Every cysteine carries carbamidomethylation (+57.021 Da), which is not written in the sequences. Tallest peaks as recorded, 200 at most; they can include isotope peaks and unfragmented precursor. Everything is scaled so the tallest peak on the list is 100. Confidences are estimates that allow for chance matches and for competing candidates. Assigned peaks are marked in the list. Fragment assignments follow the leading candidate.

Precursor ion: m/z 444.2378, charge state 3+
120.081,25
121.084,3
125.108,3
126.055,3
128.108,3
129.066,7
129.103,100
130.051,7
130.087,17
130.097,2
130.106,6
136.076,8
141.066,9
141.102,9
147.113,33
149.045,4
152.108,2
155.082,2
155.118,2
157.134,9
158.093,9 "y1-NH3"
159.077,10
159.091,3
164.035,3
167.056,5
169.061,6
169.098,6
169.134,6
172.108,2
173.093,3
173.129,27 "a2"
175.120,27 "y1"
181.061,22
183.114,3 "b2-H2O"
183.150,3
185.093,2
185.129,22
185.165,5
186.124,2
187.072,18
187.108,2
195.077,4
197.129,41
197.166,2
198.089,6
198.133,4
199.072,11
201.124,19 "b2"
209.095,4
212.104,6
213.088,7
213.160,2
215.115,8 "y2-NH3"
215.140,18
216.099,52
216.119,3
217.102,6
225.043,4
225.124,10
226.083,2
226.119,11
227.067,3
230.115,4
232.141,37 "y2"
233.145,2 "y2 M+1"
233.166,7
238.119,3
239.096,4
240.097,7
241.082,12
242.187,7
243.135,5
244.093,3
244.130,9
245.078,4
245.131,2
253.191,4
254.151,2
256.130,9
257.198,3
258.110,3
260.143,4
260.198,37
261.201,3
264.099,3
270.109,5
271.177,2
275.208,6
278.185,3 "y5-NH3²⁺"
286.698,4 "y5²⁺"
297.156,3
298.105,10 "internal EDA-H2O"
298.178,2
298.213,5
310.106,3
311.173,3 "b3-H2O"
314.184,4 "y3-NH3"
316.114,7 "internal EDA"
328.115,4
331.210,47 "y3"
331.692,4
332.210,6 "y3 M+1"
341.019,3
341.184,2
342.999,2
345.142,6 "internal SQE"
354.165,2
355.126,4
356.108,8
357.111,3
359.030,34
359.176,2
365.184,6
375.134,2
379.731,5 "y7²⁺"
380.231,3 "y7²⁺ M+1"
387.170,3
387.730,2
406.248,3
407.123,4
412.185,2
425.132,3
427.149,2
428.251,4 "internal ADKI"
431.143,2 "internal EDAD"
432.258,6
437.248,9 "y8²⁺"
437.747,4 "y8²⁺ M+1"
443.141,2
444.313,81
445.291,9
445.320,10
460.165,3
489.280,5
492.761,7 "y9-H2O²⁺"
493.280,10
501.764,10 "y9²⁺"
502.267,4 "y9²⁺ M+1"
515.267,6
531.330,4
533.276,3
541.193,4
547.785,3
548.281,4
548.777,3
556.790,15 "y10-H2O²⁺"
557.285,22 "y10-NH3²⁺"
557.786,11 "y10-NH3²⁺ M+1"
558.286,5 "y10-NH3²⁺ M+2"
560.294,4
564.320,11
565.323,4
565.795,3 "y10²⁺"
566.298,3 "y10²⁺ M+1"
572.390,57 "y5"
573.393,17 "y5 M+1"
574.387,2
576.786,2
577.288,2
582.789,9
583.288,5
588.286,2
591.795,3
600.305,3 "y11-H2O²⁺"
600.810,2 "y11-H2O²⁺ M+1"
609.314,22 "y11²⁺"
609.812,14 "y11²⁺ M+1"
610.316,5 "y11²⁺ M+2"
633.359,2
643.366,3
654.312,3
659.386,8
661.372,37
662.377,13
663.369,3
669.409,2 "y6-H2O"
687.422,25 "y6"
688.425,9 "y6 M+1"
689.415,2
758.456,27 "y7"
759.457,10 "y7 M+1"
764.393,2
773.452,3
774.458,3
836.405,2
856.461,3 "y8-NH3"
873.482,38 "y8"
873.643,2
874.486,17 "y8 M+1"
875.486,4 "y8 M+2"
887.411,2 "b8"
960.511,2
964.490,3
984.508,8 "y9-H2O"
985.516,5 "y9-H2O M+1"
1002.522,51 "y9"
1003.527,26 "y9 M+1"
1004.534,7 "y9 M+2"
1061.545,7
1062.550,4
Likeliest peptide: ISQEDADKIVGR
Chance of being right: 0.99
Mods: none | Elemental formula: C55H95N17O21 | Explained intensity: 38% | Backbone bonds with an ion: 11 of 11 | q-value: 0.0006 | Order not fixed by the main ion series: none

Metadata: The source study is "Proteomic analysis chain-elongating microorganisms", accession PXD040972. Sample details: organism: Clostridium kluyveri-dominated enrichment culture; material: cell pellet; medium: mineral medium. Proteins were digested with trypsin. Instrument: Q Exactive, HCD.